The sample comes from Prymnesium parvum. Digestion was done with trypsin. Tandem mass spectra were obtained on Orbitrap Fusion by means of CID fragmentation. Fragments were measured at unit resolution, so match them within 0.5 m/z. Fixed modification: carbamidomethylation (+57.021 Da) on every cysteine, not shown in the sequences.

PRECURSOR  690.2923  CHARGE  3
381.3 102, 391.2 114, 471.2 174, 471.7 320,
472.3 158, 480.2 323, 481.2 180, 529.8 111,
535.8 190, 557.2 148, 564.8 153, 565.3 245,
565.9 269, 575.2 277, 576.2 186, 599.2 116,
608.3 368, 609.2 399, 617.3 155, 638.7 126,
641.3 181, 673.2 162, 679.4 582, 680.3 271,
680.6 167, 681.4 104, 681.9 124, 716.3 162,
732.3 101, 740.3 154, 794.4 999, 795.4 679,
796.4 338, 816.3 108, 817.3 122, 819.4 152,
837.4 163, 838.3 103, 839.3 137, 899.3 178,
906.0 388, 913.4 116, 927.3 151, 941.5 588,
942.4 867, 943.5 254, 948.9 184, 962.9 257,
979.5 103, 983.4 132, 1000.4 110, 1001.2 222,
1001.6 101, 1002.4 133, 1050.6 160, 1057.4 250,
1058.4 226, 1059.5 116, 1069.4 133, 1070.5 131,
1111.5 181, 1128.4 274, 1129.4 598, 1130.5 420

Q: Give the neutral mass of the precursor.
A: The value is 2067.855 Da, the product of (m/z − 1.00728) and 3.

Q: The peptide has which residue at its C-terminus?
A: The residue is lysine (K).

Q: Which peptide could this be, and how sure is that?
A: SSVDGEDFYGAFDAQDFAK (0.99)

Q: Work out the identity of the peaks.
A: 471.2 (y8^2); 480.2 (y4); 564.8 (b11^2); 575.2 (b6); 608.3 (y5); 617.3 (y11^2); 679.4 (y6); 680.3 (y6+i); 794.4 (y7); 837.4 (b8); 838.3 (b8+i); 941.5 (y8); 1000.4 (b9); 1057.4 (b10); 1069.4 (y10); 1128.4 (b11)

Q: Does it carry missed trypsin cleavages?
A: Count: 0.